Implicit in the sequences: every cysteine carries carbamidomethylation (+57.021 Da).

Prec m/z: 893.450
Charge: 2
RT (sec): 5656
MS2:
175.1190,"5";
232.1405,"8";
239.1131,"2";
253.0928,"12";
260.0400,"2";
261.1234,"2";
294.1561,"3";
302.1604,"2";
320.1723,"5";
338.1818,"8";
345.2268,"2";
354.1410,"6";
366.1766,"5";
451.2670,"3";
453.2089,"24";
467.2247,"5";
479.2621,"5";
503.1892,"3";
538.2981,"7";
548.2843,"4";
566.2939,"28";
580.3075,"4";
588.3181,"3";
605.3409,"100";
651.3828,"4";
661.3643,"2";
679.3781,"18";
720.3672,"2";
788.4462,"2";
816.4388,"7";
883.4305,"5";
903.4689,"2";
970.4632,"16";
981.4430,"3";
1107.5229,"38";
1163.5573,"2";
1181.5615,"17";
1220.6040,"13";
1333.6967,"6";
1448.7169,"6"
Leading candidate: VTHDLIHSYDPYIGR (confidence 0.99)
Mods: none
Chemical formula: C81H120N22O24
Monoisotopic mass: 1784.8846 Da
Explained intensity: 97%
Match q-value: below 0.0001
Source protein: Uncharacterized protein (LtaPh_1507700, A0A640KDV4)
Position in protein: 117-131
Measured neutral mass: 1784.885 Da
Order taken from the database: V1-H3, P11-Y12
What each peak is: y1 (175.1190), y2 (232.1405), internal-TH (239.1131), internal-HD (253.0928), internal-PY (261.1234), b3-H2O (320.1723), b3 (338.1818), y3 (345.2268), internal-THD (354.1410), internal-HDL (366.1766), internal-LIHS (451.2670), b4 (453.2089), internal-THDL (467.2247), internal-HDLI (479.2621), internal-HSYD (503.1892), a5 (538.2981), b5-H2O (548.2843), b5 (566.2939), y5-NH3 (588.3181), y5 (605.3409), a6 (651.3828), b6-H2O (661.3643), b6 (679.3781), y6 (720.3672), a7 (788.4462), b7 (816.4388), y7 (883.4305), b8 (903.4689), y8 (970.4632), y9 (1107.5229), b10-H2O (1163.5573), b10 (1181.5615), y10 (1220.6040), y11 (1333.6967), y12 (1448.7169)

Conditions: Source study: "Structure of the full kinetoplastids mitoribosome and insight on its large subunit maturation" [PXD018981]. The study's record names Leishmania tarentolae and Trypanosoma cruzi cruzi. Protease: trypsin. The mass spectrometer was Q Exactive.